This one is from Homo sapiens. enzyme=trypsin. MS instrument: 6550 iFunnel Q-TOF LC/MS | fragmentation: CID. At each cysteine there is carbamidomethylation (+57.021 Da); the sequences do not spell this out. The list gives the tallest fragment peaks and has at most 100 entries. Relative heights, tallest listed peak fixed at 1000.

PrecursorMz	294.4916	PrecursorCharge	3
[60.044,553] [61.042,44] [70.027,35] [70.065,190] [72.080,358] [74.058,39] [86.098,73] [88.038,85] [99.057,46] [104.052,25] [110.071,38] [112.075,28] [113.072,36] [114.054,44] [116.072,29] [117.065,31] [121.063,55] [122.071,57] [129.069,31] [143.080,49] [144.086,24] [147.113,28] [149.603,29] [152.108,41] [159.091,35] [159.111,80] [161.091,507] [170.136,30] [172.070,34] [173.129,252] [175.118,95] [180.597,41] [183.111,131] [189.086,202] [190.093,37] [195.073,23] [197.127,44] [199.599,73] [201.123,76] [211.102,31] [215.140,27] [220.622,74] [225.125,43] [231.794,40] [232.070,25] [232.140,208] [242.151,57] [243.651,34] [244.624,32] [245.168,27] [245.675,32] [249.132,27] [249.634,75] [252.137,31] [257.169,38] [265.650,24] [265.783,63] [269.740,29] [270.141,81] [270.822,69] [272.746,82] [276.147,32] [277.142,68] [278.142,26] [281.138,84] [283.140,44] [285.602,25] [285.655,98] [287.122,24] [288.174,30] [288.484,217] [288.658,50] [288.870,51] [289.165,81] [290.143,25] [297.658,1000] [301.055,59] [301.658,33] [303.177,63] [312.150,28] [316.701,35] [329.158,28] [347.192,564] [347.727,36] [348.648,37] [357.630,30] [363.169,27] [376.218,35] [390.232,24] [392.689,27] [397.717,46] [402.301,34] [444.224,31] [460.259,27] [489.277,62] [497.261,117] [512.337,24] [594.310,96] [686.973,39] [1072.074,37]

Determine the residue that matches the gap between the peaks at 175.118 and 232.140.
A residue mass of 57.021, that of glycine (G), matches the observed gap of 57.022.

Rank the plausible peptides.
{"STVPGHAGR": "almost certain, 99%"}

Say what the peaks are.
y_6(2+): 297.66
y_7(2+): 347.19
a_1: 60.04
a_2: 161.09
imm V: 72.08
int TV-CO: 173.13
precursor-H2O(3+): 288.48
y_2: 232.14
b_2: 189.09
imm P: 70.07
int TV-H2O: 183.11
y_5: 497.26
y_6: 594.31
y_1: 175.12
b_6-H2O(2+): 281.14
b_3-H2O: 270.14
int TV: 201.12
y_4(2+): 220.62
y_3: 303.18
y_8(2+): 397.72
int VP: 197.13
imm T: 74.06
imm H: 110.07
y_5(2+): 249.13
b_6(2+): 290.14